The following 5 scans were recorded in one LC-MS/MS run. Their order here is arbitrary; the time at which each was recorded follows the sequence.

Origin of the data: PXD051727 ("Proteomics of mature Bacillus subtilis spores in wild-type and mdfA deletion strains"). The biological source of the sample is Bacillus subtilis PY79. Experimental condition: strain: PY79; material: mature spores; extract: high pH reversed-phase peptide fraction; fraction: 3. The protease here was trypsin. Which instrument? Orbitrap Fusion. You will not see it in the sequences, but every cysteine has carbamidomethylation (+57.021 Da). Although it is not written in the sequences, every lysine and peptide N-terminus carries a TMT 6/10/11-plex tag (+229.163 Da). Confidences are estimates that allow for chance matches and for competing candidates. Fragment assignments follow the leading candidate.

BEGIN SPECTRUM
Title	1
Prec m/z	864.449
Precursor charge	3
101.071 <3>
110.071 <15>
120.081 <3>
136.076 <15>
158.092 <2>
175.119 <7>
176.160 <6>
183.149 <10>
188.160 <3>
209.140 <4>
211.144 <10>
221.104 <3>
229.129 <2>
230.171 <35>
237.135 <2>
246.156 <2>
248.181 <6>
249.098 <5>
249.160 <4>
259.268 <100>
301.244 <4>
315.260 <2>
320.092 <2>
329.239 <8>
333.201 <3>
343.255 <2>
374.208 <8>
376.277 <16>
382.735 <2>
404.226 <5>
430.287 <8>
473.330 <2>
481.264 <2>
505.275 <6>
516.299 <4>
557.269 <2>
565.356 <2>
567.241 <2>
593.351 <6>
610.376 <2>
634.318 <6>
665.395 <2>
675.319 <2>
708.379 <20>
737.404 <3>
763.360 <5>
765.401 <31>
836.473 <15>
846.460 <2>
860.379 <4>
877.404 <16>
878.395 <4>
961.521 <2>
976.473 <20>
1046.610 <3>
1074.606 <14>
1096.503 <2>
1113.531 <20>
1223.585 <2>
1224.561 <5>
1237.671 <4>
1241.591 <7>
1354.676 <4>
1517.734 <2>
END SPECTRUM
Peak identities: y1 +R at 175.119 | y2 +A at 246.156 | y4 +GT at 404.226 | y5 +T at 505.275 | y6 +E at 634.318 | y7 +E at 763.360 | y8 +N at 877.404 | y9 +V at 976.473 | y10 +H at 1113.531 | y10(2+) at 557.269 | y11 +Q at 1241.591 | y12 +I at 1354.676 | y13 +Y at 1517.734 | b1 +V at 329.239 | b2 +T at 430.287 | b3 +Y at 593.351 | b4 +N[Deamidated] at 708.379 | b5 +G at 765.401 | b7 +VP at 961.521 | b8 +I at 1074.606 | b9 +Y at 1237.671 | y1-NH3 at 158.092 | y2-NH3 at 229.129 | y8-NH3 at 860.379 | y10-NH3 at 1096.503 | y11-H2O at 1223.585 | y11-NH3 at 1224.561 | b6-H2O at 846.460 | a1 at 301.244 | a3 at 565.356 | a5 at 737.404 | a8 at 1046.610 | int(PI-CO) at 183.149 | int(HV-CO) at 209.140 | int(PI) at 211.144 | int(HV) at 237.135 | int(PIY) at 374.208 | imm(Q) at 101.071 | imm(H) at 110.071 | imm(Y) at 136.076 | cleaved tag at 230.171
Proposed peptide: VTYN[Deamidated]GVPIYIQHVNEETGTAR [99%]
Eluted at 67.4 min

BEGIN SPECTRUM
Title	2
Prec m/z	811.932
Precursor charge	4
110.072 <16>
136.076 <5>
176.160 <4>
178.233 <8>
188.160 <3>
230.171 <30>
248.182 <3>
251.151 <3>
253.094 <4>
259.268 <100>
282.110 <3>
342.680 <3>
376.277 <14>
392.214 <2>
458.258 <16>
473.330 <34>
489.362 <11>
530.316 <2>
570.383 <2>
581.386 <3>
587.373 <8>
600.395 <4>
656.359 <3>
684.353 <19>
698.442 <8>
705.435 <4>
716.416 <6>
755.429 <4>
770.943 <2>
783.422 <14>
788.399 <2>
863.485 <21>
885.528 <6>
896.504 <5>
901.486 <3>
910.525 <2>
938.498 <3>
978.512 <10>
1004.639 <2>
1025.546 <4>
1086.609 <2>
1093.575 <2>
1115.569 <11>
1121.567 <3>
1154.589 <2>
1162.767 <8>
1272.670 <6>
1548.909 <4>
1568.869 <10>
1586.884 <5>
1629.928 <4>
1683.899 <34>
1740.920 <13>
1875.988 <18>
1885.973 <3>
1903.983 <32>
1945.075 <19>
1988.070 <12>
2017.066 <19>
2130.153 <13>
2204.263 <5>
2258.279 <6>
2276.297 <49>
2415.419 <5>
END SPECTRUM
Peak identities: y1 +K at 376.277 | y2 +P at 473.330 | y3 +N at 587.373 | y4 +E at 716.416 | y5 +F at 863.485 | y6 +D at 978.512 | y7 +H at 1115.569 | b3 +GGN at 458.258 | b5 +PE at 684.353 | b6 +V at 783.422 | b7 +I at 896.504 | b8 +E at 1025.546 | b9 +E at 1154.589 | b11 +GK at 1568.869 | b12 +N[Deamidated] at 1683.899 | b13 +G at 1740.920 | b14 +Y at 1903.983 | b15 +I at 2017.066 | b16 +I at 2130.153 | y18-NH3(2+) at 1272.670 | b14-H2O at 1885.973 | a5 at 656.359 | a6 at 755.429 | a14 at 1875.988 | int(IH) at 251.151 | int(HD) at 253.094 | int(GKN[Deamidated]) at 530.316 | imm(H) at 110.072 | imm(Y) at 136.076 | cleaved tag at 230.171
Proposed peptide: GGNPEVIEEGKN[Deamidated]GYIIHDFENPK [95%]
Eluted at 76.2 min

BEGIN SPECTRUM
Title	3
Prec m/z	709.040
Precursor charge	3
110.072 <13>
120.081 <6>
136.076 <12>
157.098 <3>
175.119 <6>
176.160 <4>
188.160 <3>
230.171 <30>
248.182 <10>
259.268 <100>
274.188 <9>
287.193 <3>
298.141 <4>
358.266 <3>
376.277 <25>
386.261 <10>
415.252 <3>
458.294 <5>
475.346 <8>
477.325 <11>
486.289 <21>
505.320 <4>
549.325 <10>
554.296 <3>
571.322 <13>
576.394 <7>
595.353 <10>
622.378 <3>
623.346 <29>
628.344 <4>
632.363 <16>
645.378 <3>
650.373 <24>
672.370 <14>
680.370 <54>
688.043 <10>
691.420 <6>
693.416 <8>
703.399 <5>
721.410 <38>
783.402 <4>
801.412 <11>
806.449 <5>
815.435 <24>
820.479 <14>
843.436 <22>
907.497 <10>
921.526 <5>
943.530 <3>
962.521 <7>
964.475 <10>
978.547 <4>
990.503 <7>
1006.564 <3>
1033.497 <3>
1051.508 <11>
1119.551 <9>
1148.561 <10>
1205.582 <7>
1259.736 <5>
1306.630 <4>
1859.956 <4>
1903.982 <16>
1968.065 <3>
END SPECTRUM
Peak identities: y1 +K at 376.277 | y2 +T at 477.325 | y3 +V at 576.394 | y4 +D at 691.420 | y5 +N[Deamidated] at 806.449 | y6 +T at 907.497 | y7 +V at 1006.564 | b1 +G at 287.193 | b3 +AG at 415.252 | b4 +A at 486.289 | b5 +H at 623.346 | b6 +G at 680.370 | b7 +Y at 843.436 | b8 +F at 990.503 | b9 +E at 1119.551 | y1-H2O at 358.266 | a4 at 458.294 | a5 at 595.353 | a7 at 815.435 | imm(H) at 110.072 | imm(F) at 120.081 | imm(Y) at 136.076 | cleaved tag at 230.171
Proposed peptide: GAGAHGYFEVTN[Deamidated]DVTK [99%]
Eluted at 59.0 min

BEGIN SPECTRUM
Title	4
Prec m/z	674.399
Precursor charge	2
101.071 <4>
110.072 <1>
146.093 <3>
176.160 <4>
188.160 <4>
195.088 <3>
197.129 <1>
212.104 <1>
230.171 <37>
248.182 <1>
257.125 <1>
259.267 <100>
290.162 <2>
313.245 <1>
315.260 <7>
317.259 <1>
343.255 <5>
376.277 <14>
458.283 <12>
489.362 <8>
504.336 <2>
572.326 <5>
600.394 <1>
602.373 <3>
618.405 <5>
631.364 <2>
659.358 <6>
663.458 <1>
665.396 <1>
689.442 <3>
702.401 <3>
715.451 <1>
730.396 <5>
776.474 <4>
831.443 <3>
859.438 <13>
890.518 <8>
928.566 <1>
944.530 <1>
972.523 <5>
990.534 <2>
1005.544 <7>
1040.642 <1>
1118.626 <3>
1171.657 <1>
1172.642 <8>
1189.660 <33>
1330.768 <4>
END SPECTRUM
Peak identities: y1 +K at 376.277 | y2 +L at 489.362 | y3 +E at 618.405 | y4 +A at 689.442 | y5 +S at 776.474 | y6 +N at 890.518 | y7 +N[Deamidated] at 1005.544 | b1 +I at 343.255 | b2 +N[Deamidated] at 458.283 | b3 +N at 572.326 | b4 +S at 659.358 | b5 +A at 730.396 | b6 +E at 859.438 | b7 +L at 972.523 | y3-H2O at 600.394 | a1 at 315.260 | a4 at 631.364 | a5 at 702.401 | a6 at 831.443 | a7 at 944.530 | p-H2O(2+) at 665.396 | cleaved tag at 230.171
Proposed peptide: IN[Deamidated]NSAELK [99%]
Eluted at 41.6 min

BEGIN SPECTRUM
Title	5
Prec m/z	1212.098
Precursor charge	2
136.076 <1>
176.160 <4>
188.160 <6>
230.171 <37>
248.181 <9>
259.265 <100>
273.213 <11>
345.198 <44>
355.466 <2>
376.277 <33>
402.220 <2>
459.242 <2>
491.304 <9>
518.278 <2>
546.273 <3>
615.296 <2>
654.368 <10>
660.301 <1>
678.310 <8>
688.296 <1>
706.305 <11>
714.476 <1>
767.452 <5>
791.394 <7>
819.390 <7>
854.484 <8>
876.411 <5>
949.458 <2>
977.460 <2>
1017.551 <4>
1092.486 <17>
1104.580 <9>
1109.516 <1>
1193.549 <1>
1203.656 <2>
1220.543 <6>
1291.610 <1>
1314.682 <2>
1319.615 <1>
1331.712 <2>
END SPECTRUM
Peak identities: y1 +K at 376.277 | y2 +D at 491.304 | y3 +Y at 654.368 | y4 +L at 767.452 | y5 +S at 854.484 | y6 +Y at 1017.551 | y7 +S at 1104.580 | y8 +V at 1203.656 | y9 +Q at 1331.712 | b1 +N[Deamidated] at 345.198 | b2 +G at 402.220 | b3 +G at 459.242 | b4 +S at 546.273 | b5 +C at 706.305 | b6 +L at 819.390 | b7 +G at 876.411 | b8 +T at 977.460 | b9 +D at 1092.486 | b10 +Q at 1220.543 | b11 +V at 1319.615 | y9-NH3 at 1314.682 | b5-H2O at 688.296 | a4 at 518.278 | a5 at 678.310 | a6 at 791.394 | a8 at 949.458 | imm(Y) at 136.076 | cleaved tag at 230.171
Proposed peptide: N[Deamidated]GGSCLGTDQVSYSLYDK [99%]
Eluted at 66.0 min